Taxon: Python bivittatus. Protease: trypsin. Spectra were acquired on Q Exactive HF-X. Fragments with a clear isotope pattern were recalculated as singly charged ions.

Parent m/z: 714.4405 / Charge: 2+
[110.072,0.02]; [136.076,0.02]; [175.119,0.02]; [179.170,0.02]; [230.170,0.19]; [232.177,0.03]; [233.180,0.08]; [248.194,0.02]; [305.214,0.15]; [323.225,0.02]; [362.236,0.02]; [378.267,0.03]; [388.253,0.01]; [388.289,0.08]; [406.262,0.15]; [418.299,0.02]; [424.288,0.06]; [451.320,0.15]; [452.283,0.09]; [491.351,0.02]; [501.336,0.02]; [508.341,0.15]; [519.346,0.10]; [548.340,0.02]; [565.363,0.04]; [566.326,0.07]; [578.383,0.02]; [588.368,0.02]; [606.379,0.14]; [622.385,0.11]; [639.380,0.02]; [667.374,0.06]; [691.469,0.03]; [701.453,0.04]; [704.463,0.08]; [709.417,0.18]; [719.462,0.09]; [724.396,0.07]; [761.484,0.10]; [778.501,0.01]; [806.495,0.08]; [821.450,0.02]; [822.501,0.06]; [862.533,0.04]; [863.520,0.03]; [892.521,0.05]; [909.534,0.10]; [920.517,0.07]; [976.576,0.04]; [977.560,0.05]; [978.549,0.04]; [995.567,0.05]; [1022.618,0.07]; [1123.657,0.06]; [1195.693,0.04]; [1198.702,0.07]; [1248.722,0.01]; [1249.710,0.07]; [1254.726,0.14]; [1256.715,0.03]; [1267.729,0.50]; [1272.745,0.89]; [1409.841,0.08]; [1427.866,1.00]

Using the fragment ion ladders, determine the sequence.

The 2+ precursor ion, m/z 714.4405, has neutral mass 1426.866 Da.

Here is the y series, read from the C-terminus and starting from water plus a proton (19.018):
y1 451.320: +432.302 = K(+304.21)
y2 565.363: +114.043 = N
y3 622.385: +57.022 = G
y4 709.417: +87.032 = S
y5 822.501: +113.084 = L/I
y6 909.534: +87.033 = S
y7 1022.618: +113.084 = L/I
From the final y ion to the full peptide (MH+): 405.26 = T with the terminal +304.21

Reading from the N-terminal end, the b series starts at a proton (1.007):
b1 406.262: +405.255 = T with the terminal +304.21
b2 519.346: +113.084 = L/I
b3 606.379: +87.033 = S
b4 719.462: +113.083 = L/I
b5 806.495: +87.033 = S
b6 863.520: +57.025 = G
b7 977.560: +114.040 = N
What remains between the final b ion and the whole peptide (MH+, less water)? 432.30 = K(+304.21)

Peptide match [+304.2071]-TLSLSGNK[+304.2071]; calc. mass 1426.864 Da. The mass differences alone cannot distinguish L from I.

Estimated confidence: almost certain, 99%
Matched peaks: prec (1427.866), y4 (709.417), b1 (406.262), intact tag (305.214), y1 (451.320), b3 (606.379), y3 (622.385), y6 (909.534), b2 (519.346), b4 (719.462), b5 (806.495), y7 (1022.618), y5 (822.501), b7 (977.560), b4-H2O (701.453), y2 (565.363), b7 isotope (978.549), a4 (691.469), b6 (863.520), a1 (378.267), y2-NH3 (548.340), b3-H2O (588.368), a2 (491.351), b2-H2O (501.336), a3 (578.383), a5 (778.501)